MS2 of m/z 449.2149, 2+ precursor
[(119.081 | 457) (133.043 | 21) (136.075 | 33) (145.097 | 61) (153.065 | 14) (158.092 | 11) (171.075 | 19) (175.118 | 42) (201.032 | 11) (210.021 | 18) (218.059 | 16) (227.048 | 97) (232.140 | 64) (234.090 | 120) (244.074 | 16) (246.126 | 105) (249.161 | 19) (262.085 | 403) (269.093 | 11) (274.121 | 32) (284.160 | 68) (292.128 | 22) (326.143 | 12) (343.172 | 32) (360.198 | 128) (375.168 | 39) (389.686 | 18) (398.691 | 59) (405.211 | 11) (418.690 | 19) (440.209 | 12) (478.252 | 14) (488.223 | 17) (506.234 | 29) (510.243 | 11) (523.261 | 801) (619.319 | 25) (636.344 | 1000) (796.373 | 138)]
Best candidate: TC(cam)IYQGR (confidence 0.99)
PTMs: carbamidomethylation on C2
Chemical formula: C37H60N12O12S
Monoisotopic mass: 896.4174 Da
Precursor error: -2.4 ppm
Explained intensity: 78%
Bond coverage: 6 of 6
Cleavage: one end was not made by the enzyme
Peaks accounted for:
y5	636.344
y4	523.261
b2	262.085
y6	796.373
y3	360.198
a2	234.090
internal C(cam)I-CO	246.126
y2	232.140
y6++	398.691
y1	175.118
b3	375.168
Y immonium	136.075
y3-NH3	343.172
internal C(cam)I	274.121
y4-NH3	506.234
y5-NH3	619.319
internal YQ	292.128
C(cam) immonium	133.043
b2-H2O	244.074
p-H2O++	440.209
internal IYQ	405.211
y1-NH3	158.092

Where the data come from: Organism(s): Homo sapiens. Sample details: material: colon biopsy tissue; clinical group: severe ulcerative colitis; treatment: none (no infliximab history). The digestion used trypsin. Mass spectrometer Orbitrap Exploris 480, fragmentation HCD.